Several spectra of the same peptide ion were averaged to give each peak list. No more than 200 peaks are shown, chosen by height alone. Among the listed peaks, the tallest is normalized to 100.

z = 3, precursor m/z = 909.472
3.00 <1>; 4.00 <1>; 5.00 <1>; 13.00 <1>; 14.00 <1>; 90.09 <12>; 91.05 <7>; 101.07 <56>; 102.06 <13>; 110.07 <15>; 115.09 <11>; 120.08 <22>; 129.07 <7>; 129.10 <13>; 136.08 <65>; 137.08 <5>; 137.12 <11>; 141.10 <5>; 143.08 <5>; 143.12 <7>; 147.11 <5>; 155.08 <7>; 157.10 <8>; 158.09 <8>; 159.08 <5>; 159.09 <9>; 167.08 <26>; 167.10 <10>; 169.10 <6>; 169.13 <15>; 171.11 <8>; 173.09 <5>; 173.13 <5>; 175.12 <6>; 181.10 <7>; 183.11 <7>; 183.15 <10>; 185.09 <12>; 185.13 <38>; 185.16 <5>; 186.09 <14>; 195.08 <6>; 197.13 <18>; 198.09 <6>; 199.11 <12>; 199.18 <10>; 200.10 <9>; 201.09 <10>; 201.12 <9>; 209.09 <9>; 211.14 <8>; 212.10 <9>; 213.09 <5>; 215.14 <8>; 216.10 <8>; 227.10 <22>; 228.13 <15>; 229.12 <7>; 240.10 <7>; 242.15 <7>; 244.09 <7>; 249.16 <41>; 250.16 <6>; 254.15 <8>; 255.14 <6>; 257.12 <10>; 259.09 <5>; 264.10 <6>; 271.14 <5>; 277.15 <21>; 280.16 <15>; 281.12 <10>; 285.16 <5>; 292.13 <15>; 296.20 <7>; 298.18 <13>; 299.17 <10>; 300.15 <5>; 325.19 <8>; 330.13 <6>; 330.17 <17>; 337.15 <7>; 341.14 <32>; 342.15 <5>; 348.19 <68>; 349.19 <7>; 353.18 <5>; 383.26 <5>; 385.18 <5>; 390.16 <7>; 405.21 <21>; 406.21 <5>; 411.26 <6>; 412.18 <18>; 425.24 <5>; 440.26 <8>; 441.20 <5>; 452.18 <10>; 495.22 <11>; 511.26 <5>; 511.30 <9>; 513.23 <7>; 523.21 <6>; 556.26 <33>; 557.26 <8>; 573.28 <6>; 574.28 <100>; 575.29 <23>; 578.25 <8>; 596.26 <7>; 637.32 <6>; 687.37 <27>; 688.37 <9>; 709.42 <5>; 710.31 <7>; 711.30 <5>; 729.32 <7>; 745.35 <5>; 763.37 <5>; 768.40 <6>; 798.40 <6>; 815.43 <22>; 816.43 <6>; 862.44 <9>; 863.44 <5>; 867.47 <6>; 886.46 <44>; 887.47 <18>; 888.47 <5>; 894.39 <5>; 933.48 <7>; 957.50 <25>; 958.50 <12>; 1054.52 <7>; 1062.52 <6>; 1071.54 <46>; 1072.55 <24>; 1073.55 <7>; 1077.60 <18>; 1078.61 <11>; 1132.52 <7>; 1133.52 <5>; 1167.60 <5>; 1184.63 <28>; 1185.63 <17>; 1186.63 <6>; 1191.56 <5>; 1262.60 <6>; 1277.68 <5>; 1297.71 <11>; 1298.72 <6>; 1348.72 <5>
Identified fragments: y1+ +R(+10) (185.13), y2+ +Y (348.19), y4+ +PE (574.28), y5+ +I (687.37), y6+ +Q (815.43), y7+ +A (886.46), y8+ +A (957.50), y9+ +N (1071.54), y10+ +L (1184.63), y11+ +I (1297.71), b2+ +LY (277.15), b3+ +Q (405.21), b6+ +PQD (745.35), b10+ (1132.52), y9-NH3+ (1054.52), y10-NH3+ (1167.60), a2+ (249.16), int AA-CO (115.09), int AA (143.08), int AT-H2O (155.08), int PS-CO (157.10), int NA-CO (158.09), int PS-H2O (167.08), int AT (173.09), int SL-CO (173.13), int SL-H2O (183.11), int IP-CO (183.15), int PS (185.09), int NA (186.09), int TN-H2O (198.09), int PE-CO (199.11), int AQ (200.10), int SL (201.12), int PE-H2O (209.09), int IP (211.14), int NP (212.10), int TN (216.10), int PE (227.10), int LN (228.13), int QI (242.15), int QD (244.09), int NAA (257.12), int AAQ (271.14), int PSL-H2O (280.16), int YQ (292.13), int PSL (298.18), int LNA (299.17), int PQD (341.14), int NAAQ (385.18), int PEY (390.16), int PSLI (411.26), int PQDA (412.18), int PQDAT (513.23), imm. Q (101.07), imm. E (102.06), imm. Y (136.08), imm. Y isotope (137.08), a2+ isotope (250.16), int PQD isotope (342.15), y2+ isotope (349.19), b3+ isotope (406.21), y4+ isotope (575.29), y5+ isotope (688.37), y6+ isotope (816.43), y7+ isotope (887.47), y7+ 2nd isotope (888.47), y8+ isotope (958.50), y9+ isotope (1072.55), y9+ 2nd isotope (1073.55), b10+ isotope (1133.52), y10+ isotope (1185.63), y10+ 2nd isotope (1186.63), y11+ isotope (1298.72)
Possible identities:
1. LYQPQDATTNPSLILNAAQIPEYR(+10): near certain
Molecular formula: C115[13C]6H190N28[15N]4O39
Monoisotopic mass: 2725.3951 Da
Explained intensity: 67%
Order taken from the database: L1-Y2, P4-D6, A7-N10, P11-L13, P21-E22

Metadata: Biological source: Escherichia coli. The technique used to fragment the peptides was HCD.